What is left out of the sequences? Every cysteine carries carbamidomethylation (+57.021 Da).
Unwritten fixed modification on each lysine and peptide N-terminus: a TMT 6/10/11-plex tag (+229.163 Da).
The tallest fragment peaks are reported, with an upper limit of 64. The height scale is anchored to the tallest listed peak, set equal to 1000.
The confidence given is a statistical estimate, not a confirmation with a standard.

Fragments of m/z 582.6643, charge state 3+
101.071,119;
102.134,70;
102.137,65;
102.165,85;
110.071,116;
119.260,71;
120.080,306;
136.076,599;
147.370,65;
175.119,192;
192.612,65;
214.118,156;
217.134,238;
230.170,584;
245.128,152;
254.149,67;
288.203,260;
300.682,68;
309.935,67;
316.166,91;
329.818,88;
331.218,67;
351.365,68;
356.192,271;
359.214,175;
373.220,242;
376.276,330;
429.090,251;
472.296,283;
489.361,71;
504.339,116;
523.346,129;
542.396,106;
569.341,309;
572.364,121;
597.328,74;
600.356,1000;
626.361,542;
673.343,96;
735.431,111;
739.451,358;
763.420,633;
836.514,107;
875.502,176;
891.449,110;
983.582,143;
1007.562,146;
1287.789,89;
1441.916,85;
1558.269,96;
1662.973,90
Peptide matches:
* EIQYPFLGPVPTR, 99%
PTMs: only the fixed ones | Mass error: -0.2 ppm | Bonds covered: 9 of 12 | Protein: N-alpha-acetyltransferase 25, NatB auxiliary subunit (Naa25, Q6QI44) | Species: Rattus norvegicus | Observed mass: 1744.971 Da | Stretches of unproven order: P5-F6, P9-V10, P11-T12
Fragment assignments:
101.071,119 <imm(Q)>;
102.134,70 <unassigned>;
102.137,65 <unassigned>;
102.165,85 <unassigned>;
110.071,116 <unassigned>;
119.260,71 <unassigned>;
120.080,306 <imm(F)>;
136.076,599 <imm(Y)>;
147.370,65 <unassigned>;
175.119,192 <y_1+>;
192.612,65 <unassigned>;
214.118,156 <unassigned>;
217.134,238 <int(PF-CO)>;
230.170,584 <intact tag>;
245.128,152 <int(PF)>;
254.149,67 <int(GPV)>;
288.203,260 <unassigned>;
300.682,68 <unassigned>;
309.935,67 <unassigned>;
316.166,91 <unassigned>;
329.818,88 <unassigned>;
331.218,67 <a_1+>;
351.365,68 <unassigned>;
356.192,271 <y_3-NH3+>;
359.214,175 <b_1+>;
373.220,242 <y_3+>;
376.276,330 <unassigned>;
429.090,251 <unassigned>;
472.296,283 <b_2+>;
489.361,71 <unassigned>;
504.339,116 <unassigned>;
523.346,129 <unassigned>;
542.396,106 <unassigned>;
569.341,309 <y_5+>;
572.364,121 <a_3+>;
597.328,74 <unassigned>;
600.356,1000 <b_3+>;
626.361,542 <y_6+>;
673.343,96 <unassigned>;
735.431,111 <unassigned>;
739.451,358 <y_7+>;
763.420,633 <b_4+>;
836.514,107 <unassigned>;
875.502,176 <unassigned>;
891.449,110 <unassigned>;
983.582,143 <unassigned>;
1007.562,146 <unassigned>;
1287.789,89 <unassigned>;
1441.916,85 <unassigned>;
1558.269,96 <unassigned>;
1662.973,90 <unassigned>

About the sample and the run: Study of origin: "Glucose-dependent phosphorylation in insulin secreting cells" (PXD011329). Organism: Rattus norvegicus. Recorded for this sample: strain: INS-1E; material: cell lysate; medium: Krebs-Ringer bicarbonate HEPES buffer; multiplexed conditions: high glucose 16.7 mM and low glucose 2.5 mM at 5, 30 and 60 min. Proteins were digested with trypsin. Instrument of acquisition: LTQ Orbitrap Elite.